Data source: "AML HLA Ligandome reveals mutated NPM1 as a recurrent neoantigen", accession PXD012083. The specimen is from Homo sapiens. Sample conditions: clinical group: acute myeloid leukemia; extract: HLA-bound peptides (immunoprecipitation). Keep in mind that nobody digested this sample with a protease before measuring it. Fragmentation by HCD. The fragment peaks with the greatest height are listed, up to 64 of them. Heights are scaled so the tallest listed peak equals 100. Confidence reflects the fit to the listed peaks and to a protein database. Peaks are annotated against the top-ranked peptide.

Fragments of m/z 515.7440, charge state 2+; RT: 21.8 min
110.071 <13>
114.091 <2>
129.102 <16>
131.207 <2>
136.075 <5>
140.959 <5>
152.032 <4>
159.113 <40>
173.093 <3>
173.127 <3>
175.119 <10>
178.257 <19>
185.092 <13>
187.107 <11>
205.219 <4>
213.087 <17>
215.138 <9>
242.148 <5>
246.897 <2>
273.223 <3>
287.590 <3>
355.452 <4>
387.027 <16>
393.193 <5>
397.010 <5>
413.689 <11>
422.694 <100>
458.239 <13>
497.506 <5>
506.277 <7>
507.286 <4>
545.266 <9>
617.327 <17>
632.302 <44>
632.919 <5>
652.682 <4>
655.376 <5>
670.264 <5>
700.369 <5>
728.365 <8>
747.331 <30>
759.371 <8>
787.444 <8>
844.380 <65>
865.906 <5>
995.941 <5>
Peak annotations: 175.119: y1 +R, 458.239: y4 +GPE, 545.266: y5 +S, 632.302: y6 +S, 747.331: y7 +D, 844.380: y8 +P, 422.694: y8 2+, 187.107: b2 +SV, 413.689: y8-H2O 2+, 159.113: a2, 185.092: int. PD-CO, 213.087: int. PD
ID: SVPDSSGPER
Confidence in the match: firm
Alternative assignments: none close
Mods: none | Molecular formula: C41H67N13O18 | Matched intensity: 62% | Backbone bonds with an ion: 6 of 9 | Organism: Homo sapiens | Stretches of unproven order: S1-V2, G7-E9